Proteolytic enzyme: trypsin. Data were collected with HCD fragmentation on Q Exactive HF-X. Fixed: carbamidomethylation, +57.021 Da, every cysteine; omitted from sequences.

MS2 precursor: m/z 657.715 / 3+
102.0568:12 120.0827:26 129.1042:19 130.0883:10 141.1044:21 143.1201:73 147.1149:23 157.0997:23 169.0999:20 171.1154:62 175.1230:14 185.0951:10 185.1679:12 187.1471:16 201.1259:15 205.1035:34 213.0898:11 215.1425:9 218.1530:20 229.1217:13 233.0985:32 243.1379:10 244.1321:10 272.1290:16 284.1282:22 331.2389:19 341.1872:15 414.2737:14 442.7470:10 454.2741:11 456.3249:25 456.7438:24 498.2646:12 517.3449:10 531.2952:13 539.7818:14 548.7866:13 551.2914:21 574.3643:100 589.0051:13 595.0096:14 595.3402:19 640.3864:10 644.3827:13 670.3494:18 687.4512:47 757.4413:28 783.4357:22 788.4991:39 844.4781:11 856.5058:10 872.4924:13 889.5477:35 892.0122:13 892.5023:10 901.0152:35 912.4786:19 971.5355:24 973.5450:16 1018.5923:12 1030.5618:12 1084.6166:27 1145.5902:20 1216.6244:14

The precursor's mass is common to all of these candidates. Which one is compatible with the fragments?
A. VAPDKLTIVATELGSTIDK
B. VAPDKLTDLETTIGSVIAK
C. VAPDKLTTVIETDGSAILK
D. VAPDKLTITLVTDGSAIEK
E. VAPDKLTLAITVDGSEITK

B, i.e. VAPDKLTDLETTIGSVIAK.

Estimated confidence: 0.99
What each peak is: 102.0568 = imm. E | 129.1042 = y1-H2O | 130.0883 = y1-NH3 | 143.1201 = a2 | 147.1149 = y1 | 171.1154 = b2 | 201.1259 = y2-NH3 | 218.1530 = y2 | 244.1321 = internal GSV | 284.1282 = internal APD | 331.2389 = y3 | 341.1872 = internal PDK | 454.2741 = internal PDKL | 517.3449 = y5 | 574.3643 = y6 | 670.3494 = internal PDKLTD | 687.4512 = y7 | 788.4991 = y8 | 889.5477 = y9 | 892.0122 = y17-H2O++ | 892.5023 = y17-NH3++ | 901.0152 = y17++ | 1018.5923 = y10